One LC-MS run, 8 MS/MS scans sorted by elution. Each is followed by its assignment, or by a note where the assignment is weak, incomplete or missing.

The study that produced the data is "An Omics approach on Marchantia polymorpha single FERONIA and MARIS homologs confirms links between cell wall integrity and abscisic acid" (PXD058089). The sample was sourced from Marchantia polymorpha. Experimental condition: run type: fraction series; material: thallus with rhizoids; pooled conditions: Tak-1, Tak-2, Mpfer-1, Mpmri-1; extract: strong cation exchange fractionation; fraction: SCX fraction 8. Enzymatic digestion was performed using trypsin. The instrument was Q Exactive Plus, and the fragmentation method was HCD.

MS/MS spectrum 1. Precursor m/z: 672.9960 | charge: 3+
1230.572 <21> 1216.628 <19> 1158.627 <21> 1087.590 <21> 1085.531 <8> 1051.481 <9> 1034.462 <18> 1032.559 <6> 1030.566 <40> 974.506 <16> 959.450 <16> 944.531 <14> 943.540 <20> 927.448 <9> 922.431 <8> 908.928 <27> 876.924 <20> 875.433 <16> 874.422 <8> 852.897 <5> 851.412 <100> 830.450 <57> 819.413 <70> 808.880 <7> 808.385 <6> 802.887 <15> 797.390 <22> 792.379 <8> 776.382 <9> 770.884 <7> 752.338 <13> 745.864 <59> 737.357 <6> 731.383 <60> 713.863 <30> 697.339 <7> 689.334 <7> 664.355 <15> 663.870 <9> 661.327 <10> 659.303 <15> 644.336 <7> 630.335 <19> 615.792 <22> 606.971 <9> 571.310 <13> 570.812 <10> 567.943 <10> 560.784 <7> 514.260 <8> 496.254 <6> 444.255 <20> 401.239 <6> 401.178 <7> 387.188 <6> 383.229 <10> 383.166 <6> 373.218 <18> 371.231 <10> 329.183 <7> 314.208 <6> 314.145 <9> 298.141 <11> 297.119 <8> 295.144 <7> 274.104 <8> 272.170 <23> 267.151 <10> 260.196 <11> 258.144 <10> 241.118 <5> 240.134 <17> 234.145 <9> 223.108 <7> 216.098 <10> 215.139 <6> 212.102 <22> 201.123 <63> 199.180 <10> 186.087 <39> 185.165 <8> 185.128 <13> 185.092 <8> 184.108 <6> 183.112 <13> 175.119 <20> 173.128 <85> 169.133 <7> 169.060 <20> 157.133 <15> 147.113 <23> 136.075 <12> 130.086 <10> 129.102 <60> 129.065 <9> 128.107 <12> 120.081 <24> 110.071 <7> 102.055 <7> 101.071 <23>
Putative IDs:
1) SLISLGESPVC[Carbamidomethyl]TESSHVSK - fairly confident
Formula: C84H141N23O32S | Calculated monoisotopic mass: 2015.9834 Da | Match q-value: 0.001
Annotation:
102.055  immonium E
110.071  immonium H
129.102  y1-H2O
130.086  y1-NH3
147.113  y1
173.128  a2
183.112  b2-H2O
201.123  b2
234.145  y2
240.134  internal-SLG-H2O
258.144  internal-SLG
274.104  internal-GES
314.208  b3
371.231  internal-ISLG
383.229  b4-H2O
387.188  y7^2+
401.239  b4
615.792  y11^2+
644.336  y6
659.303  y12^2+
752.338  y14^2+
808.880  y15^2+
874.422  y8
908.928  y17^2+
1034.462  y9
1230.572  y11

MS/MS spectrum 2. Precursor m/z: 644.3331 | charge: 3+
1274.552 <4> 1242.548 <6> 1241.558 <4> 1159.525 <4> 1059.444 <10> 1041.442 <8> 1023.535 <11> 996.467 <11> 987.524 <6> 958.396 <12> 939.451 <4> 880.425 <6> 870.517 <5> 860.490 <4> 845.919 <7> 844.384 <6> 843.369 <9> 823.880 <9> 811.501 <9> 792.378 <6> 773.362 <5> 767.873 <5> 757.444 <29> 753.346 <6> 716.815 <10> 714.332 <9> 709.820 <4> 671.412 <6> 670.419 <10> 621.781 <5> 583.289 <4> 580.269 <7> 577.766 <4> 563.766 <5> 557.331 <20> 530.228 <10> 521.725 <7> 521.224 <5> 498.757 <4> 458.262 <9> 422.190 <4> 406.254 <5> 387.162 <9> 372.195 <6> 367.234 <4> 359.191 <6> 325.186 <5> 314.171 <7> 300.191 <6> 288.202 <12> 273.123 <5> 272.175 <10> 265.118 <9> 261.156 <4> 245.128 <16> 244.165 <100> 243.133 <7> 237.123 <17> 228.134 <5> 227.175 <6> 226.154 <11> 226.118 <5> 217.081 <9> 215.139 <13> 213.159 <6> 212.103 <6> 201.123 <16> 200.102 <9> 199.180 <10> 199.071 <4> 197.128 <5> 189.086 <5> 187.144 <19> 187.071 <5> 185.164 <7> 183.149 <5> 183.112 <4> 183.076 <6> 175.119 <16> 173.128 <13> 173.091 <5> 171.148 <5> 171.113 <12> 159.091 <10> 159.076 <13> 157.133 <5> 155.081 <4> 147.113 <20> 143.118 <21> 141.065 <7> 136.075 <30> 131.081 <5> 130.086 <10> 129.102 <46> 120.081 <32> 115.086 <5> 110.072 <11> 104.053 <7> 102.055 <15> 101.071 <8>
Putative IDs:
1) GTGRPNMEDTLSIVVDPK selected as M+2 - confident
Formula: C81H137N23O29S | Calculated monoisotopic mass: 1927.9673 Da | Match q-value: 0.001
Annotation:
102.055  immonium E
104.053  immonium M
129.102  y1-H2O
130.086  y1-NH3
131.081  a2
141.065  b2-H2O
147.113  y1
159.076  b2
226.154  y2-H2O
244.165  y2
300.191  internal-SIV
314.171  internal-VVD
359.191  y3
372.195  b4
422.190  b8^2+
458.262  y4
521.224  b10-H2O^2+
521.725  b10-NH3^2+
530.228  b10^2+
557.331  y5
577.766  b11-H2O^2+
583.289  b6
621.781  b12-NH3^2+
670.419  y6
714.332  b7
757.444  y7
843.369  b8
870.517  y8
958.396  b9
1041.442  b10-H2O
1059.444  b10
1241.558  b12-H2O
1242.548  b12-NH3

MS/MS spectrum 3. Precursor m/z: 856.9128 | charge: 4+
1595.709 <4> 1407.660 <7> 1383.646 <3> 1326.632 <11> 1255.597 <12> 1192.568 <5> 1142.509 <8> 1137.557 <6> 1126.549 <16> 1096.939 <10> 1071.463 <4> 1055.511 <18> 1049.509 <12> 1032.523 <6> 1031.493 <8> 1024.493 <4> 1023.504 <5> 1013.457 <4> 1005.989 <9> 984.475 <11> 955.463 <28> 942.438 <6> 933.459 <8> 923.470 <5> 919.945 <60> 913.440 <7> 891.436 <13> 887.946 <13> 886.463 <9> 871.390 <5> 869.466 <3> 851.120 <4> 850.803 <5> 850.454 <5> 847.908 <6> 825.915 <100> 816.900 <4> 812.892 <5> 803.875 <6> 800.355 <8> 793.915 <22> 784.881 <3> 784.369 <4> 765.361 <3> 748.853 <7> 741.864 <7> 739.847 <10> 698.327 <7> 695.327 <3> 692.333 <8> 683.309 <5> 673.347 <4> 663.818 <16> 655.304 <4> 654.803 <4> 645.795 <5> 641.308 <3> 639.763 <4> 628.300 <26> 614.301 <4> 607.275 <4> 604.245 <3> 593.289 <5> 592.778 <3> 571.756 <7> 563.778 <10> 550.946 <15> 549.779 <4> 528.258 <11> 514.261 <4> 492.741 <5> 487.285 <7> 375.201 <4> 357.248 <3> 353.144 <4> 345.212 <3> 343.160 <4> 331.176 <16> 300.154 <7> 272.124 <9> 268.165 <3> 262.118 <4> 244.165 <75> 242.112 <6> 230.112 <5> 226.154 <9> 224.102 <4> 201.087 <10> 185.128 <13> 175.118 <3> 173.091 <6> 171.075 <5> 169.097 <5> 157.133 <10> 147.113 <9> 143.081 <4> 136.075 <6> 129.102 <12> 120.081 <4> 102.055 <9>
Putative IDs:
1) LADYEAHLAAAEASTAGMPAVM[Oxidation]VNHGGVGEGSVPK selected as M+1 - confident
Formula: C146H231N41O50S2 | Calculated monoisotopic mass: 3422.6235 Da | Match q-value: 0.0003 | From protein: ABC transporter domain-containing protein (AXG93_4201s1400, A0A176WB83)
Annotation:
102.055  immonium E
129.102  y1-H2O
136.075  immonium Y
143.081  internal-AA
147.113  y1
157.133  a2
169.097  internal-PA
173.091  internal-TA
185.128  b2
201.087  internal-EA
226.154  y2-H2O
230.112  internal-TAG
244.165  y2
268.165  internal-PAV
272.124  internal-AAE
300.154  b3
343.160  internal-AAAE
487.285  y5
492.741  b9^2+
528.258  b10^2+
550.946  y17^3+
563.778  b11^2+
628.300  b12^2+
663.818  b13^2+
673.347  y7
692.333  y14^2+
698.327  b14-H2O^2+
741.864  y15^2+
748.853  b15-H2O^2+
784.369  b16-H2O^2+
793.915  y17-CH4SO^2+
800.355  b7
825.915  y17^2+
886.463  y10
887.946  y19-CH4SO^2+
891.436  y18^2+
913.440  b8
919.945  y19^2+
923.470  y20-CH4SO^2+
955.463  y20^2+
984.475  b9
1005.989  y21^2+
1049.509  y22^2+
1055.511  b10
1126.549  b11
1137.557  y12
1255.597  b12
1326.632  b13

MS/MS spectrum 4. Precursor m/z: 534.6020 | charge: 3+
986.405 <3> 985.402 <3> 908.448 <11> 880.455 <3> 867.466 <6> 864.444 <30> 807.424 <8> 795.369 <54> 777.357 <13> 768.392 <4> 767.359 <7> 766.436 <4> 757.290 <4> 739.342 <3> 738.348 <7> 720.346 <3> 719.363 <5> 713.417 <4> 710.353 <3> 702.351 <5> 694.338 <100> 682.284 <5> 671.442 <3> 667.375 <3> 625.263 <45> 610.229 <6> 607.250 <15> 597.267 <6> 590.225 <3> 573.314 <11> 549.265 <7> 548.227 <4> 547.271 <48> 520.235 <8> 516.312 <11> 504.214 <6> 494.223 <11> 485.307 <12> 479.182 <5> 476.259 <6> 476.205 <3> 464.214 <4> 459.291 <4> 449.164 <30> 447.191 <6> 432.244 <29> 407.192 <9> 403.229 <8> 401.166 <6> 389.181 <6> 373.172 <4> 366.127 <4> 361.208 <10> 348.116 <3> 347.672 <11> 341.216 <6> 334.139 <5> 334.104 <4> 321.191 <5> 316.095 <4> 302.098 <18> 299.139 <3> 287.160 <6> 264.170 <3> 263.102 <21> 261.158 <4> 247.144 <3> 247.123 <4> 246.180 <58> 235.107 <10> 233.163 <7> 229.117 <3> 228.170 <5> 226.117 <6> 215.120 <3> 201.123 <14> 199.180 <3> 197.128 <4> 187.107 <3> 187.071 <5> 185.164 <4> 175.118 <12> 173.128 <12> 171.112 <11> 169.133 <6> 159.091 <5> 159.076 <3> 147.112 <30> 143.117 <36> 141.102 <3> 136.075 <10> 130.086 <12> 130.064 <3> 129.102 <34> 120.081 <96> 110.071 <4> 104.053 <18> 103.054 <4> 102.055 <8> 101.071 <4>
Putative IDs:
1) KYDSMLGIFDADVK - confident
Formula: C72H112N16O23S | Calculated monoisotopic mass: 1600.7807 Da | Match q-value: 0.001 | From protein: Glyceraldehyde-3-phosphate dehydrogenase (AXG93_4577s1050, A0A176W4W7) | Peptide ends: one end was not made by the enzyme
Annotation:
104.053  immonium M
120.081  immonium F
129.102  y1-H2O
130.086  y1-NH3
136.075  immonium Y
143.117  internal-LG-CO
147.112  y1
159.076  internal-DA-CO
171.112  internal-LG
187.071  internal-DA
228.170  y2-H2O
233.163  internal-IF-CO
235.107  internal-FD-CO
246.180  y2
261.158  internal-IF
263.102  internal-FD
264.170  a2
302.098  internal-DAD
316.095  internal-DSM-H2O
334.104  internal-DSM
334.139  internal-FDA
347.672  y6^2+
348.116  internal-YDS-H2O
361.208  y3
366.127  internal-YDS
389.181  b3-H2O
401.166  internal-DADV
407.192  b3
432.244  y4
447.191  internal-DSML
449.164  internal-FDAD
494.223  b4
547.271  y5
597.267  a5
607.250  b5-H2O
625.263  b5
694.338  y6
710.353  a6
738.348  b6
777.357  b7-H2O
795.369  b7
807.424  y7
864.444  y8
880.455  a8
908.448  b8

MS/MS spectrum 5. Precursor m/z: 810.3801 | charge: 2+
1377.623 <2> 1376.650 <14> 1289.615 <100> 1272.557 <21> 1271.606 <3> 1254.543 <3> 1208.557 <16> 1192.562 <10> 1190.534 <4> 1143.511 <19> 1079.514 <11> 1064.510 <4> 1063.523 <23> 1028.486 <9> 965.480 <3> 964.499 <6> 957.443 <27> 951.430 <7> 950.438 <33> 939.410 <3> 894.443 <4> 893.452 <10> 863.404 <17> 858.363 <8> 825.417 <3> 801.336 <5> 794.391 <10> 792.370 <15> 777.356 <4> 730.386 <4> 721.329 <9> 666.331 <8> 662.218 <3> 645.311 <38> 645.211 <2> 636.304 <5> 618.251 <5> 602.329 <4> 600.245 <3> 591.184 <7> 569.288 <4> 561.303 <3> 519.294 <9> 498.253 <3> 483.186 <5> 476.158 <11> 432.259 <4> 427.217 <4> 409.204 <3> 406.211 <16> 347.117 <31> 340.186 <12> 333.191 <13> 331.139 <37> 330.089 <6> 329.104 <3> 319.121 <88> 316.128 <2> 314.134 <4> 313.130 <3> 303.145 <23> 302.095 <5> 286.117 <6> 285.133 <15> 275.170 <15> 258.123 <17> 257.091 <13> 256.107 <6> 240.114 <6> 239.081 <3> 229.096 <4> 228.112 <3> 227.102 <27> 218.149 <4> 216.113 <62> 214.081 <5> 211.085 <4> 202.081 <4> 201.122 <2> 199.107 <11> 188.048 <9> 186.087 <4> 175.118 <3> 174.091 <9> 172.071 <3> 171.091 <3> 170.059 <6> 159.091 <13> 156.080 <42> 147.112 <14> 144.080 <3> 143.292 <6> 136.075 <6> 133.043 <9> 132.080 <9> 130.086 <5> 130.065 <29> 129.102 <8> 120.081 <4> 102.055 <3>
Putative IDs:
1) LESPEWRC[Carbamidomethyl]LSDAR selected as M+1 - leaning
Annotation:
102.055  immonium E
133.043  immonium C(cam)
159.091  immonium W
175.118  y1
427.217  b4
561.303  y5
569.288  internal-PEWR
636.304  y10-H2O^2+
645.311  y10^2+
721.329  y6
1063.523  y8
1192.562  y9
1271.606  y10-H2O
1289.615  y10
1376.650  y11

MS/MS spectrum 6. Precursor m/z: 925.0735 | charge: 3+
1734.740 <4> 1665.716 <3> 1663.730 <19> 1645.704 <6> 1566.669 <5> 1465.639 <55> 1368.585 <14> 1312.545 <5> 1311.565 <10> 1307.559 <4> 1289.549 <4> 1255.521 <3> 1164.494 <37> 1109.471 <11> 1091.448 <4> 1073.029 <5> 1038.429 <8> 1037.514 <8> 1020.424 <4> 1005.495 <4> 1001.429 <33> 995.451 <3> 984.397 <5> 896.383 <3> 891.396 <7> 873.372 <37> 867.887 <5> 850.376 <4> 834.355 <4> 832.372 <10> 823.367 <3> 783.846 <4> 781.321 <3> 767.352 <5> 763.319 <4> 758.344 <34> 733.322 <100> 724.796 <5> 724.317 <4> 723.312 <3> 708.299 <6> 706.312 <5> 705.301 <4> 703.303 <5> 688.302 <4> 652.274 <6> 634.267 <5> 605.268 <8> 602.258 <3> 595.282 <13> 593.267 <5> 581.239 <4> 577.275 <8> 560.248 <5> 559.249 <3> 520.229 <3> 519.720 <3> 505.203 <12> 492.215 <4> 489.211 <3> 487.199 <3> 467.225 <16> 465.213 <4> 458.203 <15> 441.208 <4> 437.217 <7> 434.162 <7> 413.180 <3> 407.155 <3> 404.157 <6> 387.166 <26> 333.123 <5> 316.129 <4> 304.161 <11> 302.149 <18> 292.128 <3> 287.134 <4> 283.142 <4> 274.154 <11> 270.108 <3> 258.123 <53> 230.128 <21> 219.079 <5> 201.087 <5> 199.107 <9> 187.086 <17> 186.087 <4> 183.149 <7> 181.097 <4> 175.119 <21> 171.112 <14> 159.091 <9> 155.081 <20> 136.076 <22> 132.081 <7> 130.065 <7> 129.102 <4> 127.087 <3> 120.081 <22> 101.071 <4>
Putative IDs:
1) AWEAFTGQM[Oxidation]APTPGFYQDYQYER selected as M+1 - confident
Formula: C127H170N30O39S | Calculated monoisotopic mass: 2771.1962 Da | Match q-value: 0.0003 | From protein: glucan 1,3-beta-glucosidase (MARPO_0075s0023, A0A2R6WM16)
Annotation:
101.071  immonium Q
120.081  immonium F
127.087  internal-PG-CO
136.076  immonium Y
155.081  internal-PG
159.091  immonium W
171.112  internal-PT-CO
175.119  y1
181.097  internal-PT-H2O
186.087  internal-GQ
199.107  internal-PT
201.087  internal-EA
219.079  internal-M[Oxidation]A
230.128  a2
258.123  b2
287.134  y2-NH3
292.128  internal-YQ
302.149  internal-PGF
304.161  y2
316.129  internal-WE
333.123  internal-GQM[Oxidation]
387.166  b3
404.157  internal-GQM[Oxidation]A
407.155  internal-YQD
458.203  b4
465.213  internal-PGFY
467.225  y3
492.215  y7-H2O^2+
577.275  y4-H2O
593.267  internal-PGFYQ
595.282  y4
605.268  b5
688.302  b6-H2O
706.312  b6
708.299  internal-PGFYQD
724.317  y11-H2O^2+
733.322  y11^2+
758.344  y5
783.846  y12^2+
823.367  y13-H2O^2+
832.372  y13^2+
867.887  y14^2+
873.372  y6
891.396  b8
984.397  y7-NH3
1001.429  y7
1020.424  b9-H2O
1038.429  b9
1091.448  b10-H2O
1109.471  b10
1164.494  y8
1289.549  b12-H2O
1307.559  b12
1311.565  y9
1368.585  y10
1465.639  y11
1566.669  y12
1663.730  y13

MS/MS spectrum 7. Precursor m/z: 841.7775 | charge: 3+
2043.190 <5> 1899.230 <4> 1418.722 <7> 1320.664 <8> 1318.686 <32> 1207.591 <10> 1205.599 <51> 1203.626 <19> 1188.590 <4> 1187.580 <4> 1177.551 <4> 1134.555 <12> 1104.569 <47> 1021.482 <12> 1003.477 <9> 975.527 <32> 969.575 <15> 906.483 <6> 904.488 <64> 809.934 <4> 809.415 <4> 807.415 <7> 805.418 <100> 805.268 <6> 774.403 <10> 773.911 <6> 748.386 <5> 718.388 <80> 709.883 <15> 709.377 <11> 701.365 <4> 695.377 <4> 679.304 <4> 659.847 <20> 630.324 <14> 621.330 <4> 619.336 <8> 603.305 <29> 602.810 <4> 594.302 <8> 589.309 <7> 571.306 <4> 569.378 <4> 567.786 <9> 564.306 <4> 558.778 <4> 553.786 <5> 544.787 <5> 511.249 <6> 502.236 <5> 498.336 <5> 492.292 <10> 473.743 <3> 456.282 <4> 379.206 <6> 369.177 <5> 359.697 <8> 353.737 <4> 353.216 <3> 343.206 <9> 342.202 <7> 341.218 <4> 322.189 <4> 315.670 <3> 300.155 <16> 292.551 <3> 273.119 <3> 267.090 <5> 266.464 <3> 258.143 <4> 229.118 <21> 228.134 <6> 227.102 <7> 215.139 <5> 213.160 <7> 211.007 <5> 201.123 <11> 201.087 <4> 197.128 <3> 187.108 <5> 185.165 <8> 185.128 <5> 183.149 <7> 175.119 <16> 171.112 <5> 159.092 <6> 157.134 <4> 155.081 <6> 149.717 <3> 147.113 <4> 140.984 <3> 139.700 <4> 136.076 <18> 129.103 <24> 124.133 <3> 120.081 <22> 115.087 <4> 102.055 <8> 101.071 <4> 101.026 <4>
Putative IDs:
1) KVDLYEN[Deamidated]GTIAIVEAVSPELGFR selected as M+2 - fairly confident
Formula: C114H181N27O37 | Calculated monoisotopic mass: 2520.3112 Da | From protein: AAA+ ATPase domain-containing protein (AXG93_2090s1200, A0A176W9Q2)
Annotation:
102.055  immonium E
120.081  immonium F
136.076  immonium Y
157.134  internal-IA-CO
171.112  internal-AV
175.119  y1
185.128  internal-IA
185.165  internal-IV-CO
187.108  internal-VS
197.128  internal-TI-H2O
201.087  internal-EA
201.123  internal-DL-CO
213.160  internal-IV
215.139  internal-TI
227.102  internal-PE
229.118  internal-DL
258.143  internal-AVS
300.155  internal-VEA
322.189  y2
342.202  internal-IVE
359.697  y6^2+
379.206  y3
456.282  b4
492.292  y4
502.236  b9-H2O^2+
511.249  b9^2+
558.778  b10-H2O^2+
567.786  b10^2+
594.302  b11-H2O^2+
603.305  b11^2+
619.336  b5
621.330  y5
659.847  b12^2+
701.365  y6-NH3
709.377  b13^2+
709.883  b13^2+ 13C
718.388  y6
748.386  b6
773.911  b14^2+
805.418  y7
809.415  b15^2+
904.488  y8
975.527  y9
1003.477  b9-H2O
1021.482  b9
1104.569  y10
1134.555  b10
1187.580  b11-H2O
1188.590  b11-NH3
1203.626  y11
1205.599  b11
1318.686  b12

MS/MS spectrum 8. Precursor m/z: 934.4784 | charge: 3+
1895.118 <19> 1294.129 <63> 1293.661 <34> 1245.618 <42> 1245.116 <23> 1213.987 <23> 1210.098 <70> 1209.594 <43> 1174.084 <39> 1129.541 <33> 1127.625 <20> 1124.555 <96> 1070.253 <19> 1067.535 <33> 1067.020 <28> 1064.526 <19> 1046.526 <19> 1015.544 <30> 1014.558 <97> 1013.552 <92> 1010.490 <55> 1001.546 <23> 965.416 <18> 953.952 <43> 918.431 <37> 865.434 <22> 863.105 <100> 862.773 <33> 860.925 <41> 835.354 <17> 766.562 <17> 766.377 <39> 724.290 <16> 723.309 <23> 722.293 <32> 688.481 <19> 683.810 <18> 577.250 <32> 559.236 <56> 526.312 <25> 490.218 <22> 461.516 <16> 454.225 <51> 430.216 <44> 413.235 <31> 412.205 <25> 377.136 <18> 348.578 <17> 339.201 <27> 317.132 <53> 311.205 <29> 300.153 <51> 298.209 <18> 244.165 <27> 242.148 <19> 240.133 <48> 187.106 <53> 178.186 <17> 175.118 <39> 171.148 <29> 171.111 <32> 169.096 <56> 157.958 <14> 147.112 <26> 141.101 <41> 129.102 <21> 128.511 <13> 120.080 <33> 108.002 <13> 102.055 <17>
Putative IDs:
1) DVPAAVDILADILQNSSFDQDRIER selected as M+1 - fairly confident
Formula: C120H194N34O43 | Calculated monoisotopic mass: 2799.4039 Da | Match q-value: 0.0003 | From protein: mitochondrial processing peptidase (AXG93_3873s1270, A0A176VI01)
Annotation:
102.055  immonium E
120.080  immonium F
175.118  y1
187.106  a2
240.133  internal-PAA
242.148  internal-AAV
298.209  internal-ILA
300.153  internal-LAD
339.201  internal-VPAA
413.235  internal-DILA
454.225  b5
683.810  y11^2+
860.925  y14^2+
918.431  y15^2+
953.952  y16^2+
1010.490  y17^2+
1067.020  y18^2+
1124.555  y19^2+
1174.084  y20^2+
1209.594  y21^2+
1210.098  y21^2+ 13C
1245.116  y22^2+
1245.618  y22^2+ 13C
1293.661  y23^2+